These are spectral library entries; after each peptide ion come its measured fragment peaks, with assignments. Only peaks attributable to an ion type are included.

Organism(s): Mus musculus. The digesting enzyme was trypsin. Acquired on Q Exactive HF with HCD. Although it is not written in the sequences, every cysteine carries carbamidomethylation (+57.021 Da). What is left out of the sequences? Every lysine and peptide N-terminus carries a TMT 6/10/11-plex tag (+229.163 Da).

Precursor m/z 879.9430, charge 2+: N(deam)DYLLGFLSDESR
120.08:15 = imm F
136.08:4 = imm Y
158.09:6 = y1-NH3
175.12:19 = y1
230.17:29 = intact tag
245.12:6 = y2-NH3
262.15:34 = y2
345.20:100 = b1
391.19:42 = y3
460.22:35 = b2
593.25:5 = y5
623.29:11 = b3
708.38:8 = a4
736.37:22 = b4
849.46:16 = b5
870.94:9 = precursor-H2O++
871.44:14 = precursor-H2O++ 13C
906.48:15 = b6
910.43:15 = y8
1023.51:10 = y9
1053.55:14 = b7
1166.63:6 = b8
1167.63:6 = b8 13C
1299.66:20 = y11
1300.66:23 = y11 13C
1368.69:10 = b10
1369.69:13 = b10 13C
1414.69:36 = y12
1415.69:46 = y12 13C
Estimated confidence: 99%